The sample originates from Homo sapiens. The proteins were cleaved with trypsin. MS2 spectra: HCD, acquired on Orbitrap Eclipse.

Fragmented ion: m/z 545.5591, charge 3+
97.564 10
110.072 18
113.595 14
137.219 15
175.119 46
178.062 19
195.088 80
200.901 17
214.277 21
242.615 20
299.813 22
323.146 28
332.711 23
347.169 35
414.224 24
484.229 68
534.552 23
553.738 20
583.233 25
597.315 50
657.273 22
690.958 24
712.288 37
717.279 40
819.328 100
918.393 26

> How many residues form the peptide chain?
The peptide has 13 residues.

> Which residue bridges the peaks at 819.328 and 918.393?
Gap 99.065: valine (V), residue mass 99.068.

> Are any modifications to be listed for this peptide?
Yes. Modification list: carbamidomethylation on C6 and cysteinylation on C8.

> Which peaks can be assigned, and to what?
y1 175.119
y3 347.169
y4 484.229
y4 2+ 242.615
y5 597.315
y6 819.328
y7 918.393
y9 2+ 583.233
b2 195.088
b3 323.146
b6 717.279
y11-NH3 2+ 712.288
imm H 110.072

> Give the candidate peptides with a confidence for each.
GHQFSC(+57.02)VC(+119.00)LHGDR
Reliability: fairly high